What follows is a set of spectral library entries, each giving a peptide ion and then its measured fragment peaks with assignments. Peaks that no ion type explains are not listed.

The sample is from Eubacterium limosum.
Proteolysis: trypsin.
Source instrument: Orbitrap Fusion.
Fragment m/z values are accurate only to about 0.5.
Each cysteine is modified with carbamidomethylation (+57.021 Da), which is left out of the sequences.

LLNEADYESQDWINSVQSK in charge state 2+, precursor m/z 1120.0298
362.3	129	y3
461.4	86	y4
548.4	240	y5
645.4	95	y6-NH3
656.5	115	b6
662.4	833	y6
663.4	203	y6 iso1
775.5	433	y7
776.5	128	y7 iso1
802.4	135	b7-NH3
819.4	144	b7
931.5	248	b8-NH3
932.5	113	b8-NH3 iso1
948.5	265	b8
949.6	192	b8 iso1
961.6	519	y8
962.6	107	y8 iso1
1007.2	310	y17 2+
1035.6	201	b9
1076.6	500	y9
1077.6	202	y9 iso1
1111.3	285	precursor-H2O 2+
1163.6	251	b10
1164.6	133	b10 iso1
1204.7	244	y10
1205.7	123	y10 iso1
1261.7	80	b11-NH3
1274.8	119	y11-NH3
1278.7	254	b11
1279.6	142	b11 iso1
1291.7	999	y11
1292.7	634	y11 iso1
1402.8	88	y12-H2O
1420.7	614	y12
1421.7	313	y12 iso1
1464.7	196	b12
1465.7	185	b12 iso1
1559.8	85	b13-H2O
1560.8	184	b13-NH3
1577.8	422	b13
1578.8	458	b13 iso1
1583.9	290	y13
1691.9	165	b14
1692.9	215	b14 iso1
1698.9	295	y14
1699.8	270	y14 iso1
1770.0	155	y15
1770.9	115	y15 iso1
1860.0	90	b16-H2O
1861.0	179	b16-NH3
1861.9	108	b16-NH3 iso1
1878.0	207	b16
1878.9	191	b16 iso1
Estimated confidence: very strong, 99%

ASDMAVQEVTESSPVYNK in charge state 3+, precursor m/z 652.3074
310.7	90	y5 2+
424.3	118	y3
466.3	126	b9 2+
476.2	93	b5
513.1	184	y9 2+
516.6	90	b10 2+
572.5	214	b11-H2O 2+
575.3	540	b6
576.3	191	b6 iso1
581.3	131	b11 2+
620.3	999	y5
621.4	194	y5 iso1
624.9	247	b12 2+
646.4	87	precursor-H2O 3+
659.5	428	b13-H2O 2+
668.4	86	b13 2+
690.8	368	y12 2+
703.4	113	b7
707.4	246	y6
708.5	103	y6 iso1
740.5	203	y13 2+
766.6	136	b15 2+
776.0	107	y14 2+
794.4	230	y7
795.5	74	y7 iso1
832.5	230	b8
833.4	69	b8 iso1
848.2	215	b16 2+
899.0	129	y16 2+
923.6	79	y8
931.5	260	b9
1024.6	135	y9
Estimated confidence: very strong, 99%